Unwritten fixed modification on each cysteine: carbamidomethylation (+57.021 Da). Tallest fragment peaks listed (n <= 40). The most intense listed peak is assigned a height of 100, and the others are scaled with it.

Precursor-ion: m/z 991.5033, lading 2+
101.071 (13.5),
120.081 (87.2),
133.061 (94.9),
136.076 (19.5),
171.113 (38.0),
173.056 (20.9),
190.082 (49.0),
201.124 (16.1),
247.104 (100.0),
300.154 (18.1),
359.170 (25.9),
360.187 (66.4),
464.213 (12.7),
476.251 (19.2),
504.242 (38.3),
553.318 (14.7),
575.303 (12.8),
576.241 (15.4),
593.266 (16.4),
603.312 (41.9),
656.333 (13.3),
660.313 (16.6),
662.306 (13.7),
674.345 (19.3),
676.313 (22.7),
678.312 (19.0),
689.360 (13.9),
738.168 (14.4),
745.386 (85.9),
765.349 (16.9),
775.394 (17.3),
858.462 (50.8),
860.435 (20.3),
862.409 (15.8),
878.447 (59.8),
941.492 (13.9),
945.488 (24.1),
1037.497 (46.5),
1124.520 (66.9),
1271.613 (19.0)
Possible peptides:
- GLEGFVAAISPFNFTAIGGN, 99%
Modified residues: none; Chemical formula: C92H136N22O27; Monoisotopic mass: 1980.9945 Da; Error: -1.3 ppm; Bond coverage: 12 of 19; Protein match: Delta-1-pyrroline-5-carboxylate dehydrogenase, mitochondrial (ALDH4A1, P30038)
Peak annotations: immonium F at 120.081 | y1 at 133.061 | b2 at 171.113 | y2-NH3 at 173.056 | y2 at 190.082 | internal-IS at 201.124 | y3 at 247.104 | b3 at 300.154 | internal-PFN at 359.170 | y4 at 360.187 | a5 at 476.251 | b5 at 504.242 | b6 at 603.312 | b7-H2O at 656.333 | y7-NH3 at 662.306 | b7 at 674.345 | b8 at 745.386 | b9 at 858.462 | b10 at 945.488 | y10 at 1037.497 | y11 at 1124.520

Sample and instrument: Sampled organism(s): Homo sapiens. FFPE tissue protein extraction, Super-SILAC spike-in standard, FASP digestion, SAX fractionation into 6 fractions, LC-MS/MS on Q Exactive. The method of fragmentation was HCD.